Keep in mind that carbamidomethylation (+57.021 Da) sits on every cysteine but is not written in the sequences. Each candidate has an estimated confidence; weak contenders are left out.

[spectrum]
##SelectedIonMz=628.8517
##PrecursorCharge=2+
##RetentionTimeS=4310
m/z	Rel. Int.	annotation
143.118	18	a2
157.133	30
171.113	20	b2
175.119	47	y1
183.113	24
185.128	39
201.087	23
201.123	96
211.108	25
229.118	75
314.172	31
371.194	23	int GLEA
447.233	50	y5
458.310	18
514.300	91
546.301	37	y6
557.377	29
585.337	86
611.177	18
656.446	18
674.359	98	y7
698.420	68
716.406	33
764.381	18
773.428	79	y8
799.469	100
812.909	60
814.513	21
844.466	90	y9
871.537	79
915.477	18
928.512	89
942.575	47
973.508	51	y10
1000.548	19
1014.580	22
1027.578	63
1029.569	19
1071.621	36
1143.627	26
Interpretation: LGLEAVQVGAGSR - 0.99
Mods: none
Calculated monoisotopic mass: 1255.6884 Da
Bond coverage: 8 of 12
Protein match: Possible dioxygenase (Rv3161c, O53311)
Position in protein: 336-348
Measured neutral mass: 1255.689 Da
Likely also present: IAEAGGTVVLVAR, 2+, precursor 628.37. Ions: 185.13 -> b2, 314.17 -> b3, 458.31 -> y4, 557.38 -> y5, 656.45 -> y6, 814.51 -> y8, 871.54 -> y9, 942.58 -> y10, 1071.62 -> y11

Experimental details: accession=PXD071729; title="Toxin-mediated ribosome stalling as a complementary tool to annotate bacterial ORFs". Sample organism: Mycobacterium tuberculosis H37Rv. enzyme=trypsin. The instrument in this experiment was Orbitrap Eclipse.